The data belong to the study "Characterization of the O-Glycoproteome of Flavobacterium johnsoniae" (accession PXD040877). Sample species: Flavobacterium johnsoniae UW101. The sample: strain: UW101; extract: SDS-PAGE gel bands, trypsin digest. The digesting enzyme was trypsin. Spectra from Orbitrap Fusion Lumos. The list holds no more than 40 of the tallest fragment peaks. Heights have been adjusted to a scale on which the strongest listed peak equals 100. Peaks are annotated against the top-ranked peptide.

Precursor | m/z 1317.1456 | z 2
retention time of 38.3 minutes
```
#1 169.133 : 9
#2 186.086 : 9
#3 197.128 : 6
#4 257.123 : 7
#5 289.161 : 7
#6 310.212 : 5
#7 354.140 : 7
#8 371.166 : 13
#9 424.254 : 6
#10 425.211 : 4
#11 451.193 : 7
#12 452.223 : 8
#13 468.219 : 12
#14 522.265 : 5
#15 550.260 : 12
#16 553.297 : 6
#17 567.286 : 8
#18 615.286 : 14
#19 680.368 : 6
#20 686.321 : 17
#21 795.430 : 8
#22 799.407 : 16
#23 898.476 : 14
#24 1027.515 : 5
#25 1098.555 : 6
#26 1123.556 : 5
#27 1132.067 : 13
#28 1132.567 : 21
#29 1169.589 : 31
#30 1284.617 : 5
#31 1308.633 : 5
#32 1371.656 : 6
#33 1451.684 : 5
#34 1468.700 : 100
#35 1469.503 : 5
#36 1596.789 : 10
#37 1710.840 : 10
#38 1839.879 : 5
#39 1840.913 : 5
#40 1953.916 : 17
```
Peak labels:
y2: 289.161
y3: 452.223
y4: 615.286
y5: 686.321
y6: 799.407
y7: 898.476
y8: 1027.515
y9: 1098.555
y10: 1169.589
y11: 1284.617
y12: 1371.656
y13: 1468.700
y14: 1596.789
y15: 1710.840
y16: 1839.879
y17: 1953.916
y20²⁺: 1132.067
b2: 186.086
b3: 257.123
b4: 371.166
b5: 468.219
b6: 567.286
b7: 680.368
y13-NH3: 1451.684
y20-NH3²⁺: 1123.556
b4-NH3: 354.140
b5-NH3: 451.193
b6-NH3: 550.260
precursor-NH3²⁺: 1308.633
internal PV-CO: 169.133
internal PV: 197.128
internal PVI: 310.212
internal NPVI: 424.254
internal PVINE: 553.297
y20²⁺ isotope: 1132.567
Peptide call: ANANPVINENKPSDAAEVLAYYNR
Confidence: secure, 99%
Lower-ranked matches: none in contention
Chemical formula: C114H177N33O39 | Intensity explained: 94% | Backbone bonds with an ion: 21 of 23 | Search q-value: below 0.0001 | From protein: DUF2723 domain-containing protein (Fjoh_1626, A5FJG8) | Protein's organism: Flavobacterium johnsoniae